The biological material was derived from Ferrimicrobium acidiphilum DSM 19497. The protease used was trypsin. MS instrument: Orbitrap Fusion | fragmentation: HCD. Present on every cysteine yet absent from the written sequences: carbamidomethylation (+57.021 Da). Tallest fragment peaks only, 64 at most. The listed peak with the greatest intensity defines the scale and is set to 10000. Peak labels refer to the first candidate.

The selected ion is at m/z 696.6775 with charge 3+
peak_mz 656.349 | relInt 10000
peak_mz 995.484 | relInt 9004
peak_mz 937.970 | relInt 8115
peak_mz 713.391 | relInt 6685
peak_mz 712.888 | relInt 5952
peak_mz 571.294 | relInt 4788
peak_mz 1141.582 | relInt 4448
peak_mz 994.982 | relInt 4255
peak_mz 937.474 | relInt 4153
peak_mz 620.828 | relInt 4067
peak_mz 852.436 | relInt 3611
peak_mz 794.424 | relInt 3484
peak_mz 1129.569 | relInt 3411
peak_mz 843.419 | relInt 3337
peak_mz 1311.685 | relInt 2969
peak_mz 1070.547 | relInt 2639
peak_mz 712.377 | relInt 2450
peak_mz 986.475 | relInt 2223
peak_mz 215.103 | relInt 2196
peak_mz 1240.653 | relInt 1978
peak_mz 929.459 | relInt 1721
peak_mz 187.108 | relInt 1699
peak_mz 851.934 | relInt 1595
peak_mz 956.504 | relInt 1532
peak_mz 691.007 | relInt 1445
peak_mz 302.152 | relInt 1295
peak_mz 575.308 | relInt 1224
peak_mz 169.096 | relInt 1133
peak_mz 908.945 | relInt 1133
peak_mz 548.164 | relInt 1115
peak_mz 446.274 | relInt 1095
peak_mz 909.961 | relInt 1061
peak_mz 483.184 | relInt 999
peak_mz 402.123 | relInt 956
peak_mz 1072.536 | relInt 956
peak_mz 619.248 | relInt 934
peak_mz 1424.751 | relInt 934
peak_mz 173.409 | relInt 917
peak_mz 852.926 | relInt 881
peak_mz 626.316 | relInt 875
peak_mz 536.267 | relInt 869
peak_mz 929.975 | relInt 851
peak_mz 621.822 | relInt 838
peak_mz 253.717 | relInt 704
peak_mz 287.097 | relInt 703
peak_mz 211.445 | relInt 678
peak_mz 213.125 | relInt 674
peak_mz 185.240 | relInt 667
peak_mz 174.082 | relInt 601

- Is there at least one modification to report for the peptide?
  Nope.

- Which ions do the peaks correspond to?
  y_4 (446.274); y_6 +HE (712.377); y_7 +M (843.419); y_8 +L (956.504); y_9 +N (1070.547); y_10 +A (1141.582); y_10(2+) (571.294); y_11 +V (1240.653); y_11(2+) (620.828); y_12 +A (1311.685); y_12(2+) (656.349); y_13(2+) +I (712.888); y_14(2+) +Y (794.424); y_15(2+) +D (851.934); y_17(2+) +GN (937.474); y_18(2+) +D (994.982); b_2 +VD (215.103); y_18-NH3(2+) (986.475); b_5-H2O (483.184); a_2 (187.108); parent-NH3(3+) (691.007); DGN internal (287.097); y_13(2+) iso1 (713.391); y_17(2+) iso1 (937.970); y_18(2+) iso1 (995.484)

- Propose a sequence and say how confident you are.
  #1 VDGNDYIAVANLMHELTGR - near certain

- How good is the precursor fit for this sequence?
  Calculated m/z: 696.6775; error: 0.0 ppm.